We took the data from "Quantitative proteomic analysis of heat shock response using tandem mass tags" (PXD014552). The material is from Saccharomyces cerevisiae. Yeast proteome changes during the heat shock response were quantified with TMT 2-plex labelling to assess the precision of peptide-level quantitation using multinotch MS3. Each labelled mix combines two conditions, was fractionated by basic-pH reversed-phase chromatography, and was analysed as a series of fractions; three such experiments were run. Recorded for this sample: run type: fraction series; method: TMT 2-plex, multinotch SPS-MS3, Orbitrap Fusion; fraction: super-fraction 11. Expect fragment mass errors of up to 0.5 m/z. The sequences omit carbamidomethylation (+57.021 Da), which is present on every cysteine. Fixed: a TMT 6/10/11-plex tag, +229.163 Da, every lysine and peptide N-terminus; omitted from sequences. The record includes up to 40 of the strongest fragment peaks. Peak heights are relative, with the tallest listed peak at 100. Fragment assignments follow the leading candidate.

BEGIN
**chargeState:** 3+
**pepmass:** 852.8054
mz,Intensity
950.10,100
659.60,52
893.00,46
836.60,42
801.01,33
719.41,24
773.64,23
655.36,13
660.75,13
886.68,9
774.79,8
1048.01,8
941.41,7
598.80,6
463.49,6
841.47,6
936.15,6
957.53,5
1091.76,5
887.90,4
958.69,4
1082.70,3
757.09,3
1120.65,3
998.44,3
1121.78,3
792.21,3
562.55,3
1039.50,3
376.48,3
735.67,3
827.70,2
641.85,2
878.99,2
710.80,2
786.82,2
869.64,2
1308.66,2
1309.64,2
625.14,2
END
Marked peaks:
376.48: y1 +K
463.49: y2 +S
562.55: y3 +V
659.60: y4 +P
773.64: y5 +N
886.68: y6 +L
1120.65: y8 +YA
735.67: b5
998.44: b16 2+
869.64: y6-NH3
660.75: y4 13C
774.79: y5 13C
1121.78: y8 13C
Candidate: HLGVVGECNIQYALNPVSK
Conf.: 0.99
PTMs: only the fixed ones; Cleavages seen: 8 of 18; From protein: Multifunctional protein URA2 (URA2, P07259); Organism: Saccharomyces cerevisiae; Measured neutral mass: 2555.394 Da